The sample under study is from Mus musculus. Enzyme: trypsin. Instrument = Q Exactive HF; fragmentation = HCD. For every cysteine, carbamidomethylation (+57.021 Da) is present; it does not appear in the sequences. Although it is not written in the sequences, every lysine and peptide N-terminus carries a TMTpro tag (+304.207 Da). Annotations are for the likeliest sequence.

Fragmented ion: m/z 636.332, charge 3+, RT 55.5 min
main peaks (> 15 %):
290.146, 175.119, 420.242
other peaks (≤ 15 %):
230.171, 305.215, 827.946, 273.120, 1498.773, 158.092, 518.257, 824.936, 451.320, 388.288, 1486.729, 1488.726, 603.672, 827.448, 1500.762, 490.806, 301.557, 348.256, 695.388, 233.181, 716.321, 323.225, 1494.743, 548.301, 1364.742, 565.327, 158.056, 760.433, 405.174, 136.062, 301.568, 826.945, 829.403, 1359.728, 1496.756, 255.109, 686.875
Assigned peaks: 158.092 -> y1-NH3; 175.119 -> y1; 273.120 -> y2-NH3; 290.146 -> y2; 305.215 -> cleaved tag; 405.174 -> y3; 420.242 -> b1; 490.806 -> b3++; 518.257 -> y4; 548.301 -> b2; 603.672 -> precursor-H3PO4+++; 695.388 -> y9-H3PO4++; 716.321 -> y6-H3PO4; 760.433 -> b8-H3PO4++; 829.403 -> y7-H3PO4
Peptide matches:
* DQKLS[Phospho]ELDDR | confident
Explained intensity: 66%
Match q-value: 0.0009